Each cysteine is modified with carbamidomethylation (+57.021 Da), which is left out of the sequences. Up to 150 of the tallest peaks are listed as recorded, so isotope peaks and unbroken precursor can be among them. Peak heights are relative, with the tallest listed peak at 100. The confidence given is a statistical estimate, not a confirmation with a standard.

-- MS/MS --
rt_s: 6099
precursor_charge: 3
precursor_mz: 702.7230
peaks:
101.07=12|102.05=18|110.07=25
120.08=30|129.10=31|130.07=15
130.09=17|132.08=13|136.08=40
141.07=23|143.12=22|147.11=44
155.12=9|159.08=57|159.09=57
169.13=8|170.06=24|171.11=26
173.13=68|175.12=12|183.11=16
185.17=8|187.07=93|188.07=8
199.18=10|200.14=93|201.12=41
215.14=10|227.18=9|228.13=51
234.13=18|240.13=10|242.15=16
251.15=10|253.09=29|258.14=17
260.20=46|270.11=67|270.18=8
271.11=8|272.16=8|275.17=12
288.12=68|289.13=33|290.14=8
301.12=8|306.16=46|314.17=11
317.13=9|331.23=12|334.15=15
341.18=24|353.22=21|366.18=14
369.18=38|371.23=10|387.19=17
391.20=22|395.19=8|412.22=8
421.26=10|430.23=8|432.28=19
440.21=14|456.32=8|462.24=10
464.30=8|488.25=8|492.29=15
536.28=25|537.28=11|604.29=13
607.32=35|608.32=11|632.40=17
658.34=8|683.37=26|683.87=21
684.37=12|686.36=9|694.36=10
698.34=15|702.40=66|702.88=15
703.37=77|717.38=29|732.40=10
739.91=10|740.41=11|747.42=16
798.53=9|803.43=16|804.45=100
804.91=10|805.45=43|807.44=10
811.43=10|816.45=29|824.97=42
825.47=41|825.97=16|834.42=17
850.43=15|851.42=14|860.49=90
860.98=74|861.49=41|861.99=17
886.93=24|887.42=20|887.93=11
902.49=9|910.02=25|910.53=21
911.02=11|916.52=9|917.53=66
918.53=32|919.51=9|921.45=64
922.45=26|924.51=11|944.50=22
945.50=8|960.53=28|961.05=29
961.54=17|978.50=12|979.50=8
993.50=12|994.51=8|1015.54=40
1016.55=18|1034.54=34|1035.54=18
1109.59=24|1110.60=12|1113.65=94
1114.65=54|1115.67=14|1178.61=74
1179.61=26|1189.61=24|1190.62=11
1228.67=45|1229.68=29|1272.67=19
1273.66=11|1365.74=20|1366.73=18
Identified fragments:
y1 +K: 147.11
y2 +I: 260.20
y3 +A: 331.23
y4 +T: 432.28
y7 +DTV: 747.42
y8 +G: 804.45
y9 +L: 917.53
y11 +PV: 1113.65
y12 +D: 1228.67
y13 +H: 1365.74
y13^2: 683.37
y14^2 +I: 739.91
y16^2 +GI: 824.97
y17^2 +A: 860.49
y18^2 +V: 910.02
b2 +GE: 187.07
b3 +T: 288.12
b4 +V: 387.19
b10: 993.50
y1-H2O: 129.10
y1-NH3: 130.09
y16-NH3^2: 816.45
b3-H2O: 270.11
b4-H2O: 369.18
b5-H2O: 440.21
b10-H2O^2: 488.25
a2: 159.08
int. VA-CO: 143.12
int. VA: 171.11
int. TV-CO: 173.13
int. TV-H2O: 183.11
int. II-CO: 199.18
int. TV: 201.12
int. II: 227.18
int. AGI: 242.15
int. IH: 251.15
int. HD: 253.09
int. VLG: 270.18
int. TVA: 272.16
int. IHD: 366.18
int. GIIH: 421.26
E immonium: 102.05
H immonium: 110.07
b2 isotope: 188.07
b3-H2O isotope: 271.11
y13^2 isotope: 683.87
y13^2 2nd isotope: 684.37
y14^2 isotope: 740.41
y8 isotope: 805.45
y16^2 isotope: 825.47
y16^2 2nd isotope: 825.97
y17^2 isotope: 860.98
y17^2 2nd isotope: 861.49
y17^2 3rd isotope: 861.99
y18^2 isotope: 910.53
y9 isotope: 918.53
b10 isotope: 994.51
y11 isotope: 1114.65
y12 isotope: 1229.68
ID: GETVAGIIHDPVLGDTVTAIK (prob. 65%) or GETVAGIIHDPVLGDTVTALK (prob. 35%)
Mass alone cannot separate the I and L versions.
Looks chimeric with: NIYAQVIDDVAGK (2+), giving b2 228.13, y3 275.17, b3 391.20, b4 462.24, y6 604.29, y7 717.38, y9 944.50, y10 1015.54, y11 1178.61

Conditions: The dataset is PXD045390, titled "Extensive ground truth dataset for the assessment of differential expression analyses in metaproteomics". Digestion was done with trypsin. MS/MS on Orbitrap Exploris 480, fragmentation by HCD.